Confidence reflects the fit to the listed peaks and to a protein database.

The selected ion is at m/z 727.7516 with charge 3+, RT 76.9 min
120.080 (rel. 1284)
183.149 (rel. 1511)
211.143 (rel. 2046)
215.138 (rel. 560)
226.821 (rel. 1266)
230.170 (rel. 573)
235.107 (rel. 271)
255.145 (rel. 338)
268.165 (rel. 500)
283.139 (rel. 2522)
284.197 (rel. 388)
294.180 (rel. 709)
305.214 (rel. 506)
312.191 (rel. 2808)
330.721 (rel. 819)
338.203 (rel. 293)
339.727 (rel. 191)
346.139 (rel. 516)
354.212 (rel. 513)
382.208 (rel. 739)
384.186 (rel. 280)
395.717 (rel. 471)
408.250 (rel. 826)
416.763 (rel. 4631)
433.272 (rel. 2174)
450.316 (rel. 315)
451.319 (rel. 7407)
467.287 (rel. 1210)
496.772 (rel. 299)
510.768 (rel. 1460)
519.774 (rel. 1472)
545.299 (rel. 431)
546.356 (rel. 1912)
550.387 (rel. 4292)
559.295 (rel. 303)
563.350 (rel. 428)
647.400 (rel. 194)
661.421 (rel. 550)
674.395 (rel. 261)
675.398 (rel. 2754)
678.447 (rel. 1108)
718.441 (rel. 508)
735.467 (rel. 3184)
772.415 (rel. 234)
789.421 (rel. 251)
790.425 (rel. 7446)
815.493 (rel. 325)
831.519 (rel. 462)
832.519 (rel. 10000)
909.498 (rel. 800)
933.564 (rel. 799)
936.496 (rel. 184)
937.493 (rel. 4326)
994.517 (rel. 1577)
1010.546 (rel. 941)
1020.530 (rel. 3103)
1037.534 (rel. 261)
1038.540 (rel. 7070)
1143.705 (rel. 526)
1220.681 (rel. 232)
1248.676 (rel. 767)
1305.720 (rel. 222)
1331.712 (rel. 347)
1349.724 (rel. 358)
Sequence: (tmtpro)-QLEDFTPLTPGQVK(tmtpro) 99%
Modifications: a TMTpro tag on the N-terminus and a TMTpro tag on K14 | Explained intensity: 86% | Bonds covered: 12 of 13 | Organism: Bdellovibrio bacteriovorus | Stretches of unproven order: P7-L8
Assigned peaks: 451.319 (y1); 550.387 (y2); 678.447 (y3); 339.727 (y3^2); 735.467 (y4); 832.519 (y5); 416.763 (y5^2); 933.564 (y6); 467.287 (y6^2); 1143.705 (y8); 433.272 (b1); 546.356 (b2); 675.398 (b3); 790.425 (b4); 937.493 (b5); 1038.540 (b6); 1248.676 (b8); 1349.724 (b9); 661.421 (y3-17); 718.441 (y4-17); 815.493 (y5-17); 408.250 (y5-17^2); 563.350 (y8-18^2); 772.415 (b4-18); 1020.530 (b6-18); 1331.712 (b9-18); 647.400 (a3); 909.498 (a5); 1010.546 (a6); 1220.681 (a8); 183.149 (int PL-28); 211.143 (int PL); 215.138 (int LT); 283.139 (int PGQ); 294.180 (int TPL-18); 312.191 (int TPL); 382.208 (int PGQV); 384.186 (int TPGQ); 120.080 (imm(F)); 305.214 (tag ion)

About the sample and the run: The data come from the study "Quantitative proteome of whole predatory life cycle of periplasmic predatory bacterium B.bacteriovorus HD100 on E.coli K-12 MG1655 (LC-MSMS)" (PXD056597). Species sampled: Bdellovibrio bacteriovorus HD100. Experimental condition: strain: HD100 and K-12 MG1655; material: cell pellet; genotype: wild type; medium: Ca/HEPES buffer. Peptides were generated by digestion with trypsin. The instrument in this experiment was Orbitrap Fusion Lumos.